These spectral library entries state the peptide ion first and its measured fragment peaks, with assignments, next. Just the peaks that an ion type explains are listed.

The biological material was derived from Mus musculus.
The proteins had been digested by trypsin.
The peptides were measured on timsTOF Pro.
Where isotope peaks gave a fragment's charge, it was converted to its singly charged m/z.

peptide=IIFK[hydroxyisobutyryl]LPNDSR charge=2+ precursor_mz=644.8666
227.176 1 b2
262.147 2 y2
374.249 4 b3
458.255 2 y7++
475.292 8 int. IFK[hydroxyisobutyryl]
571.242 4 y5-NH3
588.274 83 y5
588.376 29 b4
701.356 47 y6
798.516 2 b6
895.528 2 b7-NH3
897.481 2 y7-H2O
915.488 25 y7
1062.558 100 y8
1175.632 10 y9
How sure: probable